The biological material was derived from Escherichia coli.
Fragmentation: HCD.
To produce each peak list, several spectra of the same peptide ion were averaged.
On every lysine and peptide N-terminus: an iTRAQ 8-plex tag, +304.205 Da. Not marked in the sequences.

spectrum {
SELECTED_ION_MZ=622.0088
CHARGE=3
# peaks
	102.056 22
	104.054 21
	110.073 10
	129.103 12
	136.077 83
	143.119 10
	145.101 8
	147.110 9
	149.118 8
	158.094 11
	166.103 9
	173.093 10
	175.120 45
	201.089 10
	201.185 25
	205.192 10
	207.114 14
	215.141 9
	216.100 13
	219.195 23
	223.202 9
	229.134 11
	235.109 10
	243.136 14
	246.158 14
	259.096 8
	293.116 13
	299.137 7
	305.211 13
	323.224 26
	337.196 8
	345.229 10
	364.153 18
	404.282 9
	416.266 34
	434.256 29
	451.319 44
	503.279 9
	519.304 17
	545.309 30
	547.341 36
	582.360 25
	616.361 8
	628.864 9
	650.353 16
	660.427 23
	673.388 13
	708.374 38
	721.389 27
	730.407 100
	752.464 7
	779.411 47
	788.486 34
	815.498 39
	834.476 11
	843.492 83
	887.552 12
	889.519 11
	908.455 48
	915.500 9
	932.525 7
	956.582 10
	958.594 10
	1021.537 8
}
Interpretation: Q(pyro)SLGGLIEAYEAVAR
Estimated confidence: very high
Mods: cyclisation to pyroglutamate on Q1
Chemical formula: C76[13C]7H134N21[15N]O26
Monoisotopic mass: 1863.0045 Da
Explained intensity: 59%
Bond coverage: 13 of 14
Source protein: Phosphoribosylaminoimidazole-succinocarboxamide synthase (purC, P0A7D7)
Species: Escherichia coli
Ion assignments: b5 = 730.407, immonium Y = 136.077, b6 = 843.492, y8 = 908.455, y7 = 779.411, y1 = 175.120, a6 = 815.498, y6 = 708.374, y4 = 416.266, y5 = 545.309, immonium E = 102.056, int EAY = 364.153, int IE = 243.136, int AY-28 = 207.114, y2 = 246.158, b4 = 673.388, tag ion = 305.211, int YE = 293.116, y2-17 = 229.134, y1-17 = 158.094, y3 = 345.229, int AY = 235.109, int EA = 201.089, b7 = 956.582, int EA-28 = 173.093, b2 = 503.279, int IE-28 = 215.141, y9 = 1021.537, b3 = 616.361, precursor^2 = 932.525